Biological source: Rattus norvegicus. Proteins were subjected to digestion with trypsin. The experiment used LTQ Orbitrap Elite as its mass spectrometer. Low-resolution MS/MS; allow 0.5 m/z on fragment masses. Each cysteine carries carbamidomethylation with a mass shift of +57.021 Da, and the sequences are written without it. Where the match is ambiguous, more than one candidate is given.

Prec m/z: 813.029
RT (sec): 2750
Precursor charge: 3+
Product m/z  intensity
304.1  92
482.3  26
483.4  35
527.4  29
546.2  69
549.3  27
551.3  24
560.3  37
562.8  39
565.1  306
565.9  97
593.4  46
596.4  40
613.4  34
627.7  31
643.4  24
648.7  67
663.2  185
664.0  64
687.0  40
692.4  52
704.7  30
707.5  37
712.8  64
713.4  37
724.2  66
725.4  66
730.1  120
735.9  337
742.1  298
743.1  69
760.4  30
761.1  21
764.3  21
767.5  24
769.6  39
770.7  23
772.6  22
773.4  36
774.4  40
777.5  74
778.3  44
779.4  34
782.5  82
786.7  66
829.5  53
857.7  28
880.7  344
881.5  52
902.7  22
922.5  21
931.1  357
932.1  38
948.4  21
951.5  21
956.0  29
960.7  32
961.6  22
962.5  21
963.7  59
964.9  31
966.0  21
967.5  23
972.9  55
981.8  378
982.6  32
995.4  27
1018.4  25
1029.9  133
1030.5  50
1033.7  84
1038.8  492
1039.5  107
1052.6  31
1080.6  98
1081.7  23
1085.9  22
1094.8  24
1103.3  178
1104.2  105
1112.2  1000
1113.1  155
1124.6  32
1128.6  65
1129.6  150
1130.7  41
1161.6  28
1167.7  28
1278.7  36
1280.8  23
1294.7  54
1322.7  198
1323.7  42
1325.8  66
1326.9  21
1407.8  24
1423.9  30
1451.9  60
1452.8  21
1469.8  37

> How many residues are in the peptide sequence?
Residue count: 20.

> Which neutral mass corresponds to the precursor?
Result 2436.065 Da; calc: (m/z − 1.00728) × 3.

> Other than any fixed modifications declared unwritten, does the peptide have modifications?
None.

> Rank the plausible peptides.
TLFNTTFETEEASHHEECVR (0.99)

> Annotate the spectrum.
829.5 = y6 | 1124.6 = y9 | 880.7 = y14++ | 931.1 = y15++ | 981.8 = y16++ | 1038.8 = y17++ | 1112.2 = y18++ | 948.4 = y7-H2O | 735.9 = y18-H2O+++ or b13++ | 742.1 = y18+++ or y12++ | 1029.9 = y17-H2O++ or y17-NH3++ | 1103.3 = y18-H2O++ or y18-NH3++